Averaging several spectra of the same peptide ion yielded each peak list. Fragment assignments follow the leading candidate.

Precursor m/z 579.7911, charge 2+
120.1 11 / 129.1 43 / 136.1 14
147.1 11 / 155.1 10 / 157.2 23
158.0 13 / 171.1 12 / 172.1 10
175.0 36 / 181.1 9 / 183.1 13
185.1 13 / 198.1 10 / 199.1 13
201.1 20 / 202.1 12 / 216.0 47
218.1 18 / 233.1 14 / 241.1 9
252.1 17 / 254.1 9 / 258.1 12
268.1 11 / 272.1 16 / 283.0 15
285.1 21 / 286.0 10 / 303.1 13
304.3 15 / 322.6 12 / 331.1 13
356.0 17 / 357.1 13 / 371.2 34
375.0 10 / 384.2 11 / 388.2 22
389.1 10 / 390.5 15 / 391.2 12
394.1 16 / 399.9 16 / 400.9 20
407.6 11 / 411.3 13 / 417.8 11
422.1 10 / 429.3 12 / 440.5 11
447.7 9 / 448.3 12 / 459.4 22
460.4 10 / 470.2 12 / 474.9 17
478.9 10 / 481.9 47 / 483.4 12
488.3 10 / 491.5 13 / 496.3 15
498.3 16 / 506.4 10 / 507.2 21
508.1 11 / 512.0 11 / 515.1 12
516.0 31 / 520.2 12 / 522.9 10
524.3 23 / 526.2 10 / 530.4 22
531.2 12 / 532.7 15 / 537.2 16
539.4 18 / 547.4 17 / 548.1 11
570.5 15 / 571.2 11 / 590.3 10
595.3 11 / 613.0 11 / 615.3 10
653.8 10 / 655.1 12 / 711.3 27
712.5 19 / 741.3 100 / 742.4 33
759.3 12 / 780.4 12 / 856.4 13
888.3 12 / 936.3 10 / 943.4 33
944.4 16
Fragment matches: 147.1: y1 +K; 218.1: y2 +A; 331.1: y3 +I; 388.2: y4 +G; 459.4: y5 +A; 530.4: y6 +A; 741.3: y8 +PN; 371.2: y8²⁺; 856.4: y9 +D; 943.4: y10 +S; 216.0: b2 +TN; 303.1: b3 +S; 515.1: b5 +DP; 129.1: y1-H2O; 198.1: b2-H2O; 199.1: b2-NH3; 285.1: b3-H2O; 742.4: y8 isotope; 944.4: y10 isotope
Possible sequences: {"TNSDPNAAGIAK": 0.99}
PTMs: none
Elemental formula: C47H79N15O19
Calculated monoisotopic mass: 1157.5677 Da
Explained intensity: 30%
Order not fixed by the main ion series: T1-N2

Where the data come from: Biological source: Zea mays. Fragmentation used: HCD. MS2 resolution: low (0.5 m/z tolerance).